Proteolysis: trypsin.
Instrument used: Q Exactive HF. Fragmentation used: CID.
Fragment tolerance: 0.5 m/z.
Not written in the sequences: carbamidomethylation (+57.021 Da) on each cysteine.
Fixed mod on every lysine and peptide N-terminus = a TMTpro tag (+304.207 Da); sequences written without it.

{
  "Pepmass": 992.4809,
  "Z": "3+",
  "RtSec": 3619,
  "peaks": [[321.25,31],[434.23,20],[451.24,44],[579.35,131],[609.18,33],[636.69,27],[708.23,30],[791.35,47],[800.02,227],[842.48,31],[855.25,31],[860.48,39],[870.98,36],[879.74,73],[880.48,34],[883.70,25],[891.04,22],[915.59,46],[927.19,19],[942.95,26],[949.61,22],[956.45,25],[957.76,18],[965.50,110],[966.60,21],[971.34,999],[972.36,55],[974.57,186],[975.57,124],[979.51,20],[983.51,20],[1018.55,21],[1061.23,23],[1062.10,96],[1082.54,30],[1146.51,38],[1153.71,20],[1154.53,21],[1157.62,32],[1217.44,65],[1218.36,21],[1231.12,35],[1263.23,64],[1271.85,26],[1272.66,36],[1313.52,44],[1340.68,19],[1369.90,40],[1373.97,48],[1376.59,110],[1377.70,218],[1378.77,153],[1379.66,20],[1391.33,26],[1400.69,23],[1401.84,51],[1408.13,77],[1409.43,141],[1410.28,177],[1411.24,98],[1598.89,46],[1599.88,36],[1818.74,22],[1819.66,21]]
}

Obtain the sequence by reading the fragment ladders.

For the precursor at m/z 992.4809 in charge state 3+, the neutral mass is 2974.421 Da.

y-ion ladder, read starting at the C-terminus, from H2O plus a proton (19.018):
y1 451.24: +432.22 = K(+304.21)
y2 883.70: +432.46 = K(+304.21)
y4 1157.62: +273.92 = a gap consistent with C(+57.02) + N, or H + H
y5 1272.66: +115.04 = D
y6 1400.69: +128.03 = Q
y8 1598.89: +198.20 = a gap consistent with P + T, or V + V
From the last y ion to the intact peptide (MH+): 1376.54 = a gap of unknown composition

Series: b; read from: N-terminus; start: a proton (1.007):
b1 434.23: +433.22 = E with the terminal +304.21
b3 708.23: +274.00 = a gap consistent with C(+57.02) + N, or H + H
b4 855.25: +147.02 = tentatively F, or M(+15.99)
b5 1018.55: +163.30 = Y
b6 1146.51: +127.96 = Q
b7 1217.44: +70.93 = A
b8 1377.70: +160.26 = C(+57.02)
b ion 1818.74: +441.04 = a gap of unknown composition

The steps fix E{274.00}{147.02}YQAC{198.20}QD{273.92}KK, where a mass stands for residues that they leave open.

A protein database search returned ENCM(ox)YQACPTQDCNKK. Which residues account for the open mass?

- NC(cam): calculated 274.074, observed 274.00
- M(ox): calculated 147.035, observed 147.02
- PT: calculated 198.100, observed 198.20
- C(cam)N: calculated 274.074, observed 273.92
Calculated mass 2974.423 Da; observed 2974.421 Da.

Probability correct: 99%
Peak annotations: 451.24 y1+, 883.70 y2+, 1157.62 y4+, 579.35 y4++, 1272.66 y5+, 1400.69 y6+, 1598.89 y8+, 800.02 y8++, 915.59 y10++, 1061.23 y12++, 1271.85 y15++, 434.23 b1+, 708.23 b3+, 855.25 b4+, 1018.55 b5+, 1146.51 b6+, 1217.44 b7+, 1377.70 b8+, 1818.74 b12+, 870.98 y9-H2O++, 971.34 y11-NH3++, 1218.36 b7+ M+1, 1378.77 b8+ M+1, 1599.88 y8+ M+1, 1819.66 b12+ M+1